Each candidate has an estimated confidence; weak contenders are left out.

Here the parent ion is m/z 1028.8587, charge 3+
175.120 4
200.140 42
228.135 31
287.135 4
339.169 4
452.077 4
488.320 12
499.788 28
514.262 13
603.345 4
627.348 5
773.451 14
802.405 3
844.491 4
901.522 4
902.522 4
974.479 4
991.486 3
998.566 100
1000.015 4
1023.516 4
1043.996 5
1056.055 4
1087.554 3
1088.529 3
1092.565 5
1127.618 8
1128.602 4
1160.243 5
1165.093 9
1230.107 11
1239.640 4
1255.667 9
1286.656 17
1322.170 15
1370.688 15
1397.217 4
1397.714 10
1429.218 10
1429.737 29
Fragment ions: {"175.120": "y1 +R", "488.320": "y4 +SLI", "603.345": "y5 +D", "773.451": "y7 +GL", "844.491": "y8 +A", "901.522": "y9 +G", "998.566": "y10 +P", "499.788": "y10^2", "1127.618": "y11 +E", "1255.667": "y12 +Q", "1370.688": "y13 +D", "1056.055": "y19^2", "1165.093": "y21^2 +M[+15.9949]A", "1429.218": "y26^2", "228.135": "b2 +NI", "514.262": "b5 +SQA", "627.348": "b6 +L", "974.479": "b9 +EM[+15.9949]A", "1087.554": "b10 +L", "1043.996": "b18^2", "1397.217": "y26-CH4SO^2", "200.140": "a2", "287.135": "internal SQA", "902.522": "y9 13C", "1397.714": "y26-CH4SO^2 13C"}
Top candidate: NISQALEM[+15.9949]ALEQKELDQEPGAGLDSLIR (0.99)
Elemental formula: C130H218N36O48S; Calculated monoisotopic mass: 3083.5445 Da; Error: +3.2 ppm; Cleavages seen: 16 of 27; From protein: Integrin beta-1-binding protein 2 (ITGB1BP2, Q9UKP3); Residues: 117-144; Neutral mass: 3083.554 Da

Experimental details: Species: Homo sapiens. The fragmentation method was HCD.